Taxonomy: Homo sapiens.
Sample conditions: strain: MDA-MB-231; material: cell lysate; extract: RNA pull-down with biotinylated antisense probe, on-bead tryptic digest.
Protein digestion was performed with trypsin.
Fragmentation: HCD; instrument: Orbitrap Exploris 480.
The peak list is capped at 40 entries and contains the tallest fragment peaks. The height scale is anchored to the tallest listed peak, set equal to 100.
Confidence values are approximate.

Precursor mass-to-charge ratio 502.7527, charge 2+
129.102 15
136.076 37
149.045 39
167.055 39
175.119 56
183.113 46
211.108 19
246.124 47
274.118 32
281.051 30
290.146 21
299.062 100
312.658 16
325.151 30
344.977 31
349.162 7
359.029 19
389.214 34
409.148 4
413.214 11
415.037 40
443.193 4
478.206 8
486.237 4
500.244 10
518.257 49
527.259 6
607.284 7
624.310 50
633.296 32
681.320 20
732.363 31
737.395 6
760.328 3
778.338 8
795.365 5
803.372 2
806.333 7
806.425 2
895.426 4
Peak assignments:
175.119 y1+
290.146 y2+
389.214 y3+
500.244 y4-H2O+
518.257 y4+
Likeliest peptide: KKDDEVDR (0.99)
Modified residues: none | Chemical formula: C40H69N13O17 | Mass error: -2.6 ppm | Share of listed intensity explained: 18% | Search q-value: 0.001 | Protein: Inositol 1,4,5-trisphosphate-gated calcium channel ITPR1 (ITPR1, Q14643) | Residues: 1894-1901 | Organism: Homo sapiens | Stretches of unproven order: K1-D4